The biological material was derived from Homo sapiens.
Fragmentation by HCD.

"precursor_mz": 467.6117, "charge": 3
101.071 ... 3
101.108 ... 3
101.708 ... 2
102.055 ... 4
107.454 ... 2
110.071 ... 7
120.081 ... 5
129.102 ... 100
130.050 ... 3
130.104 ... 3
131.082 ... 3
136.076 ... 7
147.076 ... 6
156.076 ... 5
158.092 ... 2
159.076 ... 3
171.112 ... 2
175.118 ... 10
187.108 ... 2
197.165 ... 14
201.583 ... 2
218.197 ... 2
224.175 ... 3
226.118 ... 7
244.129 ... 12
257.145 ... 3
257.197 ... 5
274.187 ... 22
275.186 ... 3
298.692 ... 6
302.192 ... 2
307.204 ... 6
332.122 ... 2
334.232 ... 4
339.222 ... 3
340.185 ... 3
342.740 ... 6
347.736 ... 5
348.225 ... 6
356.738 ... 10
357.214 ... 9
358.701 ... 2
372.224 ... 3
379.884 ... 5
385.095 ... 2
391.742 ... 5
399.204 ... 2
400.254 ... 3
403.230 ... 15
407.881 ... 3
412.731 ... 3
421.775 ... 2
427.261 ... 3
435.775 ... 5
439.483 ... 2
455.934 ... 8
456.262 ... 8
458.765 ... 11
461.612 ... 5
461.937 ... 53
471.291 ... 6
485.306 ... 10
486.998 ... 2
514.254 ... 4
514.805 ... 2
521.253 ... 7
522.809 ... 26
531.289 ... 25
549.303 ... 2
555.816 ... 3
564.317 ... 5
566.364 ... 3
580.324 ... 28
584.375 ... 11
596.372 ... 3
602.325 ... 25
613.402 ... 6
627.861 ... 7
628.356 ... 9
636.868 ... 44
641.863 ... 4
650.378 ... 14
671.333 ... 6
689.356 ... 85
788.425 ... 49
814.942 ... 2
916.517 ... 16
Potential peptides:
  KLDKKVSAQEVR (prob. 99%)
PTMs: none
Elemental formula: C60H109N19O19
Monoisotopic mass: 1399.8147 Da
Mass error: -1.0 ppm
Share of listed intensity explained: 68%
Bonds covered: 11 of 11
Measured neutral mass: 1399.813 Da
Stretches of unproven order: none
Annotated peaks:
ion	m/z
y1 +R	175.118
y2 +V	274.187
y3 +E	403.230
y4 +Q	531.289
y5 +A	602.325
y6 +S	689.356
y7 +V	788.425
y8 +K	916.517
y8^2	458.765
y9^2 +K	522.809
y10^2 +D	580.324
y11^2 +L	636.868
b3 +KLD	357.214
b4 +K	485.306
b5 +K	613.402
b5^2	307.204
b6^2 +V	356.738
b7^2 +S	400.254
b8^2 +A	435.775
b10^2 +QE	564.317
y1-NH3	158.092
y4-NH3	514.254
y4-H2O^2	257.145
y11-H2O^2	627.861
y11-NH3^2	628.356
b2-H2O	224.175
b3-NH3	340.185
b5-NH3	596.372
b5-NH3^2	298.692
b6-H2O^2	347.736
b6-NH3^2	348.225
b7-NH3^2	391.742
b8-NH3^2	427.261
b10-NH3^2	555.816
a1	101.108
parent-H2O^3	461.612
parent-NH3^3	461.937
internal-SA-CO	131.082
internal-SA	159.076
internal-VS	187.108
internal-DK	244.129
internal-KK	257.197
internal-DKK	372.224
internal-DKKV	471.291
immonium Q	101.071
immonium E	102.055